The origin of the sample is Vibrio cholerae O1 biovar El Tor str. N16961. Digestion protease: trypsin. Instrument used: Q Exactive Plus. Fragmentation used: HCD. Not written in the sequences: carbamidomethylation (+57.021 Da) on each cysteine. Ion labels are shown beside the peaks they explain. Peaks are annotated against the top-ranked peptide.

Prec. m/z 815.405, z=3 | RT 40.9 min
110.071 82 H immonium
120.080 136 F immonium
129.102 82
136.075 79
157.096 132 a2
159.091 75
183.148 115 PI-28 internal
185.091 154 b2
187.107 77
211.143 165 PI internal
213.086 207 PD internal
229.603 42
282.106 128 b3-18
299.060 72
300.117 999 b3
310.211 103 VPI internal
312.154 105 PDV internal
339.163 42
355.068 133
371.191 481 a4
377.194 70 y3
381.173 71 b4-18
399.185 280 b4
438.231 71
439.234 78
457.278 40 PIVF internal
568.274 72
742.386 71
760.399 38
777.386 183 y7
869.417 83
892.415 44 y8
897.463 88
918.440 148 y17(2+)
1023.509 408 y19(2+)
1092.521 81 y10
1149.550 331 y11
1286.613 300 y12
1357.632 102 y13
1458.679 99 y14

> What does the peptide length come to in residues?
Peptide length = 23 residues.

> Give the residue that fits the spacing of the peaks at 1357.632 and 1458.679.
Gap: 101.047 | Match: threonine (T) | Residue mass: 101.048

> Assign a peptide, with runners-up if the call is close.
SPDVPIVFMTAHGSIDTAVEAMR, probability 99%